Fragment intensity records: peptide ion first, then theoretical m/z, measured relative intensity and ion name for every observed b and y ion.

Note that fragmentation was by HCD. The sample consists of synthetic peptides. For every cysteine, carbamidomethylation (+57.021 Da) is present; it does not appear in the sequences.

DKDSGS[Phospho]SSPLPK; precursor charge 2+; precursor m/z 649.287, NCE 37
[147.1128, 22%] = y1, [244.1292, 13%] = b2, [244.1656, 100%] = y2, [357.2496, 4%] = y3, [359.1561, 15%] = b3, [446.1881, 3%] = b4, [454.3024, 16%] = y4, [541.3344, 4%] = y5, [628.3665, 6%] = y6, [939.4183, 8%] = y9,
[1054.4452, 4%] = y10

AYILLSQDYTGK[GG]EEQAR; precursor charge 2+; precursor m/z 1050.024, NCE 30
[175.1190, 7%] = y1, [235.1077, 56%] = b2, [246.1561, 6%] = y2, [348.1918, 100%] = b3, [374.2146, 9%] = y3, [461.2758, 47%] = b4, [503.2572, 11%] = y4, [574.3599, 12%] = b5, [632.2998, 19%] = y5, [655.8022, 1%] = y10^2,
[661.3920, 5%] = b6, [719.8315, 2%] = y11^2, [763.3475, 9%] = y12^2, [819.8895, 9%] = y13^2, [874.4377, 6%] = y6, [876.4316, 9%] = y14^2, [904.4775, 3%] = b8, [931.4592, 34%] = y7, [932.9736, 3%] = y15^2, [1014.5052, 2%] = y16^2,
[1032.5068, 33%] = y8, [1067.5408, 1%] = b9, [1195.5702, 28%] = y9, [1310.5972, 32%] = y10, [1438.6558, 20%] = y11, [1525.6877, 59%] = y12, [1638.7719, 20%] = y13, [1751.8558, 6%] = y14

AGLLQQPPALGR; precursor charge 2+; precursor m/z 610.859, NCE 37
[129.0659, 2%] = b2, [175.1190, 4%] = y1, [232.1404, 5%] = y2, [242.1499, 39%] = b3, [305.6872, 5%] = y6^2, [345.2245, 3%] = y3, [355.2340, 7%] = b4, [416.2616, 2%] = y4, [483.2926, 3%] = b5, [513.3143, 12%] = y5,
[610.3671, 100%] = y6, [738.4257, 21%] = y7, [866.4843, 22%] = y8, [979.5684, 6%] = y9

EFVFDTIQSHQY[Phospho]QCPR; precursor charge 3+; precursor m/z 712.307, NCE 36
[175.1190, 49%] = y1, [272.1717, 28%] = y2, [277.1183, 94%] = b2, [432.2024, 27%] = y3, [534.7077, 55%] = y7^2, [560.2609, 31%] = y4, [578.2237, 57%] = y8^2, [698.7950, 38%] = y10^2, [749.3188, 49%] = y11^2, [803.2906, 56%] = y5,
[806.8323, 30%] = y12^2, [880.3665, 65%] = y13^2, [929.9008, 22%] = y14^2, [931.3492, 46%] = y6, [1068.4081, 67%] = y7, [1155.4401, 100%] = y8